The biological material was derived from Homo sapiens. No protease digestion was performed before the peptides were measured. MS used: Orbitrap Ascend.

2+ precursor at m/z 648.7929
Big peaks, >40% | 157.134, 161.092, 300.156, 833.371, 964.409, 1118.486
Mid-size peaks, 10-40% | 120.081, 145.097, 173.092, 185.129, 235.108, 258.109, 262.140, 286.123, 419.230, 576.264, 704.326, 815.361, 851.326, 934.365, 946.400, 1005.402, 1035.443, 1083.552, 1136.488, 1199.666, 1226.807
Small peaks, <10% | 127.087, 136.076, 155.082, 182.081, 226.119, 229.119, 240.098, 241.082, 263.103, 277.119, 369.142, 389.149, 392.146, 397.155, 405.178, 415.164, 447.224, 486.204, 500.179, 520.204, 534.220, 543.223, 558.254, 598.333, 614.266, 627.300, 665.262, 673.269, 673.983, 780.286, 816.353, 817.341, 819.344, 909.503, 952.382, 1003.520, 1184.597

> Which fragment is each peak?
161.092 y2 +AA
262.140 y3 +T
185.129 b2 +AL
300.156 b3 +D
447.224 b4 +F
576.264 b5 +E
704.326 b6 +Q
833.371 b7 +E
964.409 b8 +M
1035.443 b9 +A
1136.488 b10 +T
558.254 b5-H2O
815.361 b7-H2O
946.400 b8-H2O
1118.486 b10-H2O
157.134 a2
419.230 a4
145.097 AT-CO internal
155.082 AT-H2O internal
173.092 AT internal
229.119 LD internal
235.108 DF-CO internal
240.098 EQ-H2O internal
258.109 EQ internal
263.103 DF internal
277.119 FE internal
389.149 QEM internal
392.146 DFE internal
405.178 FEQ internal
520.204 DFEQ internal
534.220 FEQE internal
120.081 Imm-F

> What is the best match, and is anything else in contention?
ALDFEQEMATAA
Posterior probability: 99%

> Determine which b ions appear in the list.
b2, b3, b4, b5, b6, b7, b8, b9 and b10.

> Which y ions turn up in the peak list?
y2 and y3.

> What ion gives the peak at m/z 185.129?
The peak at m/z 185.129 is assigned to b2, which represents the first 2 residues (AL), charge 1+.

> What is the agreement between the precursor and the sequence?
Referenced to the computed m/z of 648.7925, the error is +0.7 ppm.